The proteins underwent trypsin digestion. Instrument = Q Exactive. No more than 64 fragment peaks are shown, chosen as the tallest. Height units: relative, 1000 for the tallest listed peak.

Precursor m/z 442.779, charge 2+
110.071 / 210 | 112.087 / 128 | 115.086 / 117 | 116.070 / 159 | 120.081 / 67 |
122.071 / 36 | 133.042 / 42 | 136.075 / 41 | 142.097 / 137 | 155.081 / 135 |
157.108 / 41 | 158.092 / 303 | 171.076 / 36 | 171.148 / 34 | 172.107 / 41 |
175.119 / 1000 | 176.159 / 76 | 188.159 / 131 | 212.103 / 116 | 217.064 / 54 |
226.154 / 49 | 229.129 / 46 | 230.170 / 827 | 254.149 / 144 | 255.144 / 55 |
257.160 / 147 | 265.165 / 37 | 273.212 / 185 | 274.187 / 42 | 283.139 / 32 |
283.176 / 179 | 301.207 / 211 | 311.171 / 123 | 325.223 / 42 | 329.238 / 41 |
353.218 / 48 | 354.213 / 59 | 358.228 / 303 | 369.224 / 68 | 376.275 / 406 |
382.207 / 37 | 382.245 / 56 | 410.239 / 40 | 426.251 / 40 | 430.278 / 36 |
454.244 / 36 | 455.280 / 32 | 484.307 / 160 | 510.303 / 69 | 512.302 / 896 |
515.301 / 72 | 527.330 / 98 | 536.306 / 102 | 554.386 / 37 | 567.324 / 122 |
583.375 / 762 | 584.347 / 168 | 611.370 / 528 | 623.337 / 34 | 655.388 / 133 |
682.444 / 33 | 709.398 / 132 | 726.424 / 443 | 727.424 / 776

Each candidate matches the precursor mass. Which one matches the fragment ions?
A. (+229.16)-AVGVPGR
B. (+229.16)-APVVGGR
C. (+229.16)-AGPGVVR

C, i.e. (+229.16)-AGPGVVR. How many b and y ions match? 3 for A, 3 for B and 10 for C.

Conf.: near certain
Interpreted peaks: y1 175.119 | b4 512.302 | tag ion 230.170 | a5 583.375 | b5 611.370 | y1-NH3 158.092 | b2 358.228 | b1 301.207 | a1 273.212 | y6 584.347 | a4 484.307 | y2-NH3 257.160 | internal-PGV 254.149 | immonium R-NH3 112.087 | internal-GPGV 311.171 | y6-NH3 567.324 | internal-GPG 212.103 | y5 527.330 | y5-NH3 510.303 | internal-PGVV 353.218 | y2 274.187 | y1-H2O 157.108 | y4 430.278 | b3 455.280